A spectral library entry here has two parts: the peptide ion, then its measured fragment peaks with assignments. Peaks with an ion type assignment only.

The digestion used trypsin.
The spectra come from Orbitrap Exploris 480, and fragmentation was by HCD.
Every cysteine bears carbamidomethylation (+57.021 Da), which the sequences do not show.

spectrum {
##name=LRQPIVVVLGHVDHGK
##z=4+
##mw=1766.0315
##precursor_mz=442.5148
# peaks
127.086 = 13.5 (b2-NH3^2) | 129.102 = 100.0 (y1-H2O) | 130.086 = 11.5 (y1-NH3) | 147.113 = 22.2 (y1)
187.108 = 37.1 (y2-NH3) | 199.630 = 9.5 (b3^2) | 204.134 = 13.6 (y2) | 248.155 = 10.9 (b4^2)
253.165 = 14.3 (b2-NH3) | 270.194 = 10.5 (b2) | 341.192 = 15.8 (y3) | 346.681 = 7.5 (y6^2)
370.261 = 7.0 (a3) | 375.187 = 19.2 (y7^2) | 398.251 = 84.7 (b3) | 431.731 = 22.4 (y8^2)
456.228 = 8.0 (y4) | 481.264 = 24.5 (y9^2) | 529.347 = 8.1 (b10-H2O^2) | 530.801 = 11.4 (y10^2)
555.290 = 11.8 (y5) | 608.388 = 31.0 (b5) | 692.359 = 7.2 (y6) | 707.454 = 14.1 (b6)
749.367 = 38.9 (y7) | 862.451 = 28.5 (y8) | 961.528 = 14.3 (y9)
}
Probability: 0.99

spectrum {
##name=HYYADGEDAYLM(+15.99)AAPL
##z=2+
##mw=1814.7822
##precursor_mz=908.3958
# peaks
136.076 = 26.4 (imm Y) | 169.099 = 1.7 (AP internal) | 191.085 = 2.8 (M(+15.99)A-CO internal) | 219.079 = 6.2 (M(+15.99)A internal)
229.155 = 100.0 (y2) | 261.128 = 5.0 (LM(+15.99) internal) | 273.135 = 3.4 (a2) | 277.156 = 1.3 (YL internal)
290.116 = 3.3 (M(+15.99)AA internal) | 300.193 = 4.8 (y3) | 301.131 = 4.9 (b2) | 302.098 = 1.4 (DGE internal)
332.164 = 4.2 (LM(+15.99)A internal) | 446.181 = 2.8 (b3-H2O) | 464.191 = 2.5 (b3) | 476.183 = 1.8 (b8^2)
511.697 = 10.3 (b9^2) | 535.229 = 2.3 (b4) | 593.227 = 6.8 (b10^2) | 649.774 = 2.3 (b11^2)
650.260 = 7.5 (b5) | 836.327 = 2.6 (b7) | 951.344 = 9.3 (b8) | 1004.376 = 2.7 (b9-H2O)
1022.384 = 26.7 (b9) | 1157.461 = 4.0 (a10) | 1158.459 = 4.3 (a10+i) | 1167.441 = 2.7 (b10-H2O)
1185.445 = 28.2 (b10) | 1280.526 = 1.8 (b11-H2O) | 1298.526 = 10.6 (b11) | 1381.577 = 3.2 (b12-CH4SO)
1445.565 = 2.2 (b12) | 1452.613 = 3.1 (b13-CH4SO) | 1516.614 = 5.0 (b13) | 1587.652 = 4.8 (b14)
}
Probability: 0.99